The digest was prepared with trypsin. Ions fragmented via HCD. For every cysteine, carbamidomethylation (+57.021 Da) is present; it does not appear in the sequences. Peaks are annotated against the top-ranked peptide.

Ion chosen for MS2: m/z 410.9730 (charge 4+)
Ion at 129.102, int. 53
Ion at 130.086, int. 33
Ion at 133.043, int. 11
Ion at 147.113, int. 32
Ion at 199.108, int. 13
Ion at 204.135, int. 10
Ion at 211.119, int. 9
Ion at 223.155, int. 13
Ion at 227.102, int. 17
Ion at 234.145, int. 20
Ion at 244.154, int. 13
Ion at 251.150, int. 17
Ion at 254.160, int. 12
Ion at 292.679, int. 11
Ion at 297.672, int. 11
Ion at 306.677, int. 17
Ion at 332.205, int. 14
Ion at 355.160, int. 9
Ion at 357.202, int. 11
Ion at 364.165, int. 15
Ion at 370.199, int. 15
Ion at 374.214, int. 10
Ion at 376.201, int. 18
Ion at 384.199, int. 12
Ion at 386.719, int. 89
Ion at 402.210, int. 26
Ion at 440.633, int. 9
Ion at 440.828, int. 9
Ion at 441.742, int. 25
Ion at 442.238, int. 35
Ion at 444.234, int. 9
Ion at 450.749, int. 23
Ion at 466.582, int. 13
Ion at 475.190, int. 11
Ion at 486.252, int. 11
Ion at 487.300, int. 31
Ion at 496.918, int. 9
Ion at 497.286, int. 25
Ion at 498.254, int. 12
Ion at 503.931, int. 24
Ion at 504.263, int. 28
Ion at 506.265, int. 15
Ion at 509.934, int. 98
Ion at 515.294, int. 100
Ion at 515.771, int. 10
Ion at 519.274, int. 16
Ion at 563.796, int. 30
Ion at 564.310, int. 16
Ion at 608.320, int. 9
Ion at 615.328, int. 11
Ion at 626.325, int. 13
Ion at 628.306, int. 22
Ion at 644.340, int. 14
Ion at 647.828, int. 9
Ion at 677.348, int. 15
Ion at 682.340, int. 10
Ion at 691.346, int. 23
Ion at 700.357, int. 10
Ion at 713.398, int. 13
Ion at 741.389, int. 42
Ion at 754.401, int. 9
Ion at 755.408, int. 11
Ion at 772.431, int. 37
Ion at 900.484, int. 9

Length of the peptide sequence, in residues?
Residues: 15.

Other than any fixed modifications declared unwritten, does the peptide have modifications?
No modification to report.

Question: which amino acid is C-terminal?
K, lysine.

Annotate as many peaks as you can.
147.113: y1, 234.145: y2, 519.274: y5, 772.431: y7, 386.719: y7++, 900.484: y8, 450.749: y8++, 563.796: y10++, 376.201: y10+++, 486.252: y13+++, 509.934: y14+++, 515.294: b5, 306.677: b6++, 741.389: b7, 129.102: y1-H2O, 130.086: y1-NH3, 755.408: y7-NH3, 441.742: y8-H2O++, 442.238: y8-NH3++, 506.265: y9-H2O++, 497.286: b5-H2O, 297.672: b6-H2O++, 487.300: a5, 713.398: a7, 199.108: int PE-CO, 227.102: int PE, 254.160: int PR, 355.160: int PEQ, 402.210: int ARSS, 626.325: int PRPSTS

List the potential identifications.
LARSSPEQPRPSTSK
Probability correct: 99%

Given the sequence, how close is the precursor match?
From the calculated m/z, 410.9733, an error of -0.8 ppm follows.